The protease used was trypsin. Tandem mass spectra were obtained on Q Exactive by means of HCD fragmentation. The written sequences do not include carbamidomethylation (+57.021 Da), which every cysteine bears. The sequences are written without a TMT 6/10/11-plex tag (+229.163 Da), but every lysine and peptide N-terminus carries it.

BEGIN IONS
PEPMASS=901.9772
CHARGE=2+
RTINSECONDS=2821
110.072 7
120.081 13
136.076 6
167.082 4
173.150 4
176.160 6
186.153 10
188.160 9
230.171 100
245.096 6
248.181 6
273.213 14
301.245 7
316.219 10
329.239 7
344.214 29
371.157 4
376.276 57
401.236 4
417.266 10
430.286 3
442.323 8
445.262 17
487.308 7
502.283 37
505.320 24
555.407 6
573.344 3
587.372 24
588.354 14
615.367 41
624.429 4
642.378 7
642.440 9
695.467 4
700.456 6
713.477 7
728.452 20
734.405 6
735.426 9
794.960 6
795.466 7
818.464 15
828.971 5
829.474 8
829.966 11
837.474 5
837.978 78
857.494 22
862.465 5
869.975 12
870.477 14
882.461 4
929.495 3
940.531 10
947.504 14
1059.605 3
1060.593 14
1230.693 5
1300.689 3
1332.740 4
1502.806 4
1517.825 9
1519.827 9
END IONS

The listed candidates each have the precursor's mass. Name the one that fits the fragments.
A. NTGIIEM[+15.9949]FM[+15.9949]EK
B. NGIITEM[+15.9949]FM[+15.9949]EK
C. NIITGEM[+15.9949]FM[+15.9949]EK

It is A, NTGIIEM[+15.9949]FM[+15.9949]EK.

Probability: 99%
Peak identities: Imm-F = 120.08, tag ion = 230.17, a1 = 316.22, b1 = 344.21, y1 = 376.28, a2 = 417.27, b2 = 445.26, y2-H2O = 487.31, b3 = 502.28, y2 = 505.32, a4 = 587.37, y3-CH4SO = 588.35, b4 = 615.37, a5 = 700.46, b5 = 728.45, y4-CH4SO = 735.43, b6 = 857.49, precursor-CH4SO 2+ = 869.98, precursor-CH4SO 2+ iso1 = 870.48, y5-CH4SO = 882.46, b7-CH4SO = 940.53